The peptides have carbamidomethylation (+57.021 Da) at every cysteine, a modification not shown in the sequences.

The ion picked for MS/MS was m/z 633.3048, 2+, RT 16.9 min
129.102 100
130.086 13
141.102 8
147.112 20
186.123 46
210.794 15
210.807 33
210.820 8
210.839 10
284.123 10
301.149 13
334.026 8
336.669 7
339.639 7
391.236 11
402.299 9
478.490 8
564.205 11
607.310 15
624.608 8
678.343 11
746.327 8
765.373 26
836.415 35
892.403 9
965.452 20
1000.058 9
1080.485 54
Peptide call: GKDEASASEMLK
Match probability: 0.99
Elemental formula: C51H88N14O21S
Monoisotopic mass: 1264.5969 Da
Precursor mass error: -1.5 ppm
Explained intensity: 72%
Cleavages seen: 9 of 11
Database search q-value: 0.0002
Protein match: Spectrin beta chain (LOC116290061, A0A6P8HCV3)
Residues: 1666-1677
Stretches of unproven order: G1-K2, M10-L11
Matched peaks: 129.10 (y1-H2O+) | 130.09 (y1-NH3+) | 147.11 (y1+) | 186.12 (b2+) | 284.12 (b3-NH3+) | 301.15 (b3+) | 391.24 (y3+) | 607.31 (y5+) | 678.34 (y6+) | 746.33 (b8+) | 765.37 (y7+) | 836.42 (y8+) | 965.45 (y9+) | 1080.49 (y10+)

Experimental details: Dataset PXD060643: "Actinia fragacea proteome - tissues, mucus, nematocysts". The analysed material came from Actinia fragacea. Recorded for this sample: extract: SDT buffer protein extract, trypsin digest. Digest: trypsin. Spectrometer: Q Exactive HF.